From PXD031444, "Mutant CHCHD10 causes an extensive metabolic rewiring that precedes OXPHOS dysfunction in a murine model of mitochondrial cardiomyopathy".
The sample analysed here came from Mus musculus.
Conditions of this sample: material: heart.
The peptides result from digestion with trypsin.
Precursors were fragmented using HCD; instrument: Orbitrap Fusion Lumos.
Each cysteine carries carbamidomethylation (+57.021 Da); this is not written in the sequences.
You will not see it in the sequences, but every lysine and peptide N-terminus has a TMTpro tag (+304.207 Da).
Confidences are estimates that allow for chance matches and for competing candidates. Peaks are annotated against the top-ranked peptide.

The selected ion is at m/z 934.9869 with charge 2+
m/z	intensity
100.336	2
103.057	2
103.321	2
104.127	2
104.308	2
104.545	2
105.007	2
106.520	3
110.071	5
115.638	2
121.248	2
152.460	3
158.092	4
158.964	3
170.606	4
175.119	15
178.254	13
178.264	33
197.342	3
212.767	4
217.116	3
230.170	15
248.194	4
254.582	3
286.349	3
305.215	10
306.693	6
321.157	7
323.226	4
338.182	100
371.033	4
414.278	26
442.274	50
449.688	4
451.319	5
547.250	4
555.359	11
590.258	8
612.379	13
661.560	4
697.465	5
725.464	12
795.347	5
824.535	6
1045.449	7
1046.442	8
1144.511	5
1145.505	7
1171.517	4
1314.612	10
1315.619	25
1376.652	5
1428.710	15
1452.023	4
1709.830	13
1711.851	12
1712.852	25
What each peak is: 110.071 is imm. H, 158.092 is y1-NH3, 175.119 is y1, 305.215 is cleaved tag, 321.157 is y2-NH3, 338.182 is y2, 414.278 is a1, 442.274 is b1, 555.359 is b2, 590.258 is y5-NH3, 612.379 is b3, 697.465 is a4, 725.464 is b4, 795.347 is y7, 824.535 is b5, 1045.449 is y9, 1144.511 is y10, 1314.612 is y12
Peptide: HIGLVYSGMGPDYR
Confidence: 99%
Molecular formula: C78[13C]7H130N20[15N]2O23S
Theoretical neutral mass: 1867.9575 Da
Precursor mass error: +0.9 ppm
Backbone bonds with an ion: 8 of 13
Source protein: Proteasome subunit alpha type-2 (Psma2, P49722)
Protein's organism: Mus musculus
Observed mass: 1867.959 Da